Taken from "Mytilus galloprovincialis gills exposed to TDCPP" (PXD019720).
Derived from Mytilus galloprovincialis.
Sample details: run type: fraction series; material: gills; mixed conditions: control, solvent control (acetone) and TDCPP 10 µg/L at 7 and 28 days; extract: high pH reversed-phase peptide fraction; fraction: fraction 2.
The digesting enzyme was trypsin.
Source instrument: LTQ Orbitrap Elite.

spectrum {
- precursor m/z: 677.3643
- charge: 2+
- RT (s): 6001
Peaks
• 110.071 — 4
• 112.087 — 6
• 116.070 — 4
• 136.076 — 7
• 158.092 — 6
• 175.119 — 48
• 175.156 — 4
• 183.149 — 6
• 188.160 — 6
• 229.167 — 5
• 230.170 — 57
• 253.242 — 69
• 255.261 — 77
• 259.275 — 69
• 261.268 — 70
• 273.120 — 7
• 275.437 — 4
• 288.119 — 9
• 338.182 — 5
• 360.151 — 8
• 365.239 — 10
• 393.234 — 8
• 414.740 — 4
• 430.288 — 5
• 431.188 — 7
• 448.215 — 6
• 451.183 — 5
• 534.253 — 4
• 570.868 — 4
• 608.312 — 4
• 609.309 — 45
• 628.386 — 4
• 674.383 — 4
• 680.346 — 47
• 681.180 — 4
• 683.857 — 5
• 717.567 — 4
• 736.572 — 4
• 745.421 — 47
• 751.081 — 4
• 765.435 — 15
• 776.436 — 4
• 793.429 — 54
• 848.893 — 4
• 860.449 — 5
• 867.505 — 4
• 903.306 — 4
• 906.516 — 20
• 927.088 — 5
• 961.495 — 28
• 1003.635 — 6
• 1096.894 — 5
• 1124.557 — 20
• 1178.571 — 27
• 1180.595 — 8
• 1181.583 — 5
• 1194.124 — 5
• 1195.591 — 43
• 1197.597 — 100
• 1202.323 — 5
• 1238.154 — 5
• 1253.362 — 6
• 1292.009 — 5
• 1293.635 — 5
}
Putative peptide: [TMT6plex]-YTDAIIASDR, 0.99
Modifications: a TMT 6/10/11-plex tag on the N-terminus; Bonds covered: 7 of 9; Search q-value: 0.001; Protein: Uncharacterized protein (MGAL_10B005399, A0A8B6FD06); Taxon: Mytilus galloprovincialis; Observed mass: 1352.714 Da; Order not fixed by the main ion series: A7-D9
What each peak is: 112.087 (imm(R-NH3)), 136.076 (imm(Y)), 158.092 (y1-NH3), 175.119 (y1), 230.170 (tag ion), 273.120 (y2-NH3), 288.119 (int. TDA), 360.151 (y3-NH3), 365.239 (a1), 393.234 (b1), 431.188 (y4-NH3), 448.215 (y4), 609.309 (b3), 674.383 (y6), 680.346 (b4), 745.421 (y7), 765.435 (a5), 793.429 (b5), 860.449 (y8), 906.516 (b6), 961.495 (y9)